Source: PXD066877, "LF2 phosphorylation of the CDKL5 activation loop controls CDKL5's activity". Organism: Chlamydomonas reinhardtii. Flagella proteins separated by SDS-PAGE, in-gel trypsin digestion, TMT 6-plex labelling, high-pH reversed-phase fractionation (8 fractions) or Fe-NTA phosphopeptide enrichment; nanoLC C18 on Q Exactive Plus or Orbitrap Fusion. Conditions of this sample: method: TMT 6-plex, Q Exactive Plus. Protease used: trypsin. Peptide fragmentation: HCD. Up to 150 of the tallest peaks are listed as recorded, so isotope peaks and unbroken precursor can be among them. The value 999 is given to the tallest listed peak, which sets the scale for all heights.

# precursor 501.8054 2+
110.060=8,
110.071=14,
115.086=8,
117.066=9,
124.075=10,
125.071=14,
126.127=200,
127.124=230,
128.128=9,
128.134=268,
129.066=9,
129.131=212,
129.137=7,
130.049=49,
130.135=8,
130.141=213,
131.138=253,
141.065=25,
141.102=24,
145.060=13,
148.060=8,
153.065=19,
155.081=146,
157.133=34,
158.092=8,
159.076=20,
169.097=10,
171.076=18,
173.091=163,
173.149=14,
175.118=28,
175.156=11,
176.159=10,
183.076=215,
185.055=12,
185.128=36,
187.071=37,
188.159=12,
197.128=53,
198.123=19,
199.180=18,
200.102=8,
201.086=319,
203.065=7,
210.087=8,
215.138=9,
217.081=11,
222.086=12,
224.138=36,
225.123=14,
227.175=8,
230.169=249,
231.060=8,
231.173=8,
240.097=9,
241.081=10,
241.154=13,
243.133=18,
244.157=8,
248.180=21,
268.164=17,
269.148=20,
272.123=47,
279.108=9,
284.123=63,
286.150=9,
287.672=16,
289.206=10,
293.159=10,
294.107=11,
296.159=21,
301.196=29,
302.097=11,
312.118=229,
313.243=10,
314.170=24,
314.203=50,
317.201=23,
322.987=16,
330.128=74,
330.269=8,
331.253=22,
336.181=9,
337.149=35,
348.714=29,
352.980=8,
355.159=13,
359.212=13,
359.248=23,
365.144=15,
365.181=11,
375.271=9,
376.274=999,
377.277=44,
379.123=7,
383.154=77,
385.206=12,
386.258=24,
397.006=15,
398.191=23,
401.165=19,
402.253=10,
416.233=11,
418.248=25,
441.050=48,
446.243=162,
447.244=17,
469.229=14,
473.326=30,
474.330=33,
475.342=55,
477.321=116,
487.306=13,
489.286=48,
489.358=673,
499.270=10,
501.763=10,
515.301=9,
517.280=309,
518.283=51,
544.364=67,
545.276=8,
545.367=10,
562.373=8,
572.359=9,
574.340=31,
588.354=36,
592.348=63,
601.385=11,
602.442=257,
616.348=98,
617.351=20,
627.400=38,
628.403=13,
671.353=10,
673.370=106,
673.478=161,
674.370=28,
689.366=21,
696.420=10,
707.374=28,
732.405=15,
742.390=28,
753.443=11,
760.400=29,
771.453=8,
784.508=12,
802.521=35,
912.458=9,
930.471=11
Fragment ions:
ion	m/z
y1 +K(tmt)	376.27
y2 +L	489.36
y3 +L	602.44
y4 +A	673.48
y5 +E	802.52
b2 +EA	201.09
b3 +E	330.13
b4 +A	401.17
y1-NH3	359.25
y5-H2O	784.51
b2-H2O	183.08
b3-H2O	312.12
b4-H2O	383.15
a2	173.09
int. AL-CO	157.13
int. AL	185.13
int. LL-CO	199.18
int. LL	227.18
int. AEA	272.12
int. EAL-H2O	296.16
int. EAL	314.17
int. AEAL	385.21
whole tag	230.17
reporter	126.13
reporter	127.12
reporter	128.13
reporter	128.13
reporter	129.13
reporter	129.14
reporter	130.14
reporter	130.14
reporter	131.14
whole tag isotope	231.17
y1 isotope	377.28
Interpretation: EAEALLK(tmt)
Assignment confidence: moderate, 70%
Lower-ranked matches: EAEAIIK(tmt), very low, 25%